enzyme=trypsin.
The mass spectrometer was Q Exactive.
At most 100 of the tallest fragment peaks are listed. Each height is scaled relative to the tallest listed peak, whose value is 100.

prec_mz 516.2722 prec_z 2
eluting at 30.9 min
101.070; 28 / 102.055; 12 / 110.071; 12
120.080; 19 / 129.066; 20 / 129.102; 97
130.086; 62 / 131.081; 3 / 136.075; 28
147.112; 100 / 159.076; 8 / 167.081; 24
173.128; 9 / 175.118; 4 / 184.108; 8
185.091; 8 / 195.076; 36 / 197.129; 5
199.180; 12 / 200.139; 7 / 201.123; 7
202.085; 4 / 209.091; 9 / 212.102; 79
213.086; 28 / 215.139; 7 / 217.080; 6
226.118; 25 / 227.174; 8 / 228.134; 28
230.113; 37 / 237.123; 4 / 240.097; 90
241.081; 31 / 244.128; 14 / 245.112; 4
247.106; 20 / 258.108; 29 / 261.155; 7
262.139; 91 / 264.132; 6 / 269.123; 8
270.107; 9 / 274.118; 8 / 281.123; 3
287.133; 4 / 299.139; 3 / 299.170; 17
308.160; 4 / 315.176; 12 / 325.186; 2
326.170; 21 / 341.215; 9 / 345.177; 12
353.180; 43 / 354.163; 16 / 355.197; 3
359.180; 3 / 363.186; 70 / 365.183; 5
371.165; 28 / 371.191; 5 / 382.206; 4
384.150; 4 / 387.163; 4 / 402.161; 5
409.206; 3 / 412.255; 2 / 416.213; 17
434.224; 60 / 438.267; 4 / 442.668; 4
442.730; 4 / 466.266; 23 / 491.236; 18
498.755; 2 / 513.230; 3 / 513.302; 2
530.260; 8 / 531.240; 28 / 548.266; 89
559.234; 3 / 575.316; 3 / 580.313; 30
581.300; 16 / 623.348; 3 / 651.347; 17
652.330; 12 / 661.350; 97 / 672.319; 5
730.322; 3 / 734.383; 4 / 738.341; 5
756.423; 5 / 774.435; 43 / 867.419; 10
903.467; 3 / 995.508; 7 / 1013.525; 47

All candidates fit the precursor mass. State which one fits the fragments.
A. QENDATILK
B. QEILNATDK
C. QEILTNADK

QEILNATDK, labeled B.

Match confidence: near certain, 99%
Interpreted peaks:
* 101.070 = a1
* 102.055 = imm. E
* 129.102 = y1-H2O
* 130.086 = y1-NH3
* 147.112 = y1
* 199.180 = internal-IL-CO
* 200.139 = internal-LN-CO
* 217.080 = internal-TD
* 227.174 = internal-IL
* 228.134 = internal-LN
* 230.113 = a2
* 240.097 = b2-H2O
* 241.081 = b2-NH3
* 244.128 = y2-H2O
* 245.112 = y2-NH3
* 258.108 = b2
* 262.139 = y2
* 269.123 = internal-NAT-H2O
* 287.133 = internal-NAT
* 299.170 = internal-LNA
* 341.215 = internal-ILN
* 345.177 = y3-H2O
* 353.180 = b3-H2O
* 354.163 = b3-NH3
* 363.186 = y3
* 371.191 = b3
* 402.161 = internal-NATD
* 412.255 = internal-ILNA
* 416.213 = y4-H2O
* 434.224 = y4
* 466.266 = b4-H2O
* 530.260 = y5-H2O
* 531.240 = y5-NH3
* 548.266 = y5
* 580.313 = b5-H2O
* 651.347 = b6-H2O
* 652.330 = b6-NH3
* 661.350 = y6
* 756.423 = y7-H2O
* 774.435 = y7
* 867.419 = b8-H2O
* 903.467 = y8